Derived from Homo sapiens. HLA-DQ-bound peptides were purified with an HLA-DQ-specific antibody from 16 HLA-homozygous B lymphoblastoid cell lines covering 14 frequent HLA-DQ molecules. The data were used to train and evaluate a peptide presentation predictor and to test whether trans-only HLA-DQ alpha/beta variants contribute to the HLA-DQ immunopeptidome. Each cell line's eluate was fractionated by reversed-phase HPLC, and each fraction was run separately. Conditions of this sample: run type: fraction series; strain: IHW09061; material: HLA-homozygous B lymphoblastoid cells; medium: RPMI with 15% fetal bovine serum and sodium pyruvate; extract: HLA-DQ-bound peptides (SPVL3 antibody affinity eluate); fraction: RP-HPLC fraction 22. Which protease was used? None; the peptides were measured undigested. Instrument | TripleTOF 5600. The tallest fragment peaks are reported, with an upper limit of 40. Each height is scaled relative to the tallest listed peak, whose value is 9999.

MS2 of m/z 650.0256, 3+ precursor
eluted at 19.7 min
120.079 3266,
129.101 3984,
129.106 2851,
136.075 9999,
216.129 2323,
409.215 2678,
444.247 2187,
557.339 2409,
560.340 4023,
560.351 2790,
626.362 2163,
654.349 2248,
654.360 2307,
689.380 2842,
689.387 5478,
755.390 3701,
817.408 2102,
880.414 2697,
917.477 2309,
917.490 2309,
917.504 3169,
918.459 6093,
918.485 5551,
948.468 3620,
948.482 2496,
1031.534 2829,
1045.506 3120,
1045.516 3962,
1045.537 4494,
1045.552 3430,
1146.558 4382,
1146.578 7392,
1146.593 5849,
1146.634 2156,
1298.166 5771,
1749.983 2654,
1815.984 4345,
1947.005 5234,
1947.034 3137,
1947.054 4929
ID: TPAVRTEYLDIESKVIN
Confidence: 99%
Chemical formula: C86H142N22O29; Theoretical neutral mass: 1947.0313 Da; Precursor error: +12.1 ppm; Cleavages seen: 7 of 16; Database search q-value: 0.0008; Protein match: Adhesion G protein-coupled receptor E1 (ADGRE1, Q14246); Residues: 425-441; Species: Homo sapiens
Annotation:
y5: 560.340
y6: 689.380
y8: 917.490
b6: 626.362
b8: 918.459
b9: 1031.534
b10: 1146.578
b16: 1815.984
internal-ESKV: 444.247
internal-PAVRTE: 654.360
imm(Y): 136.075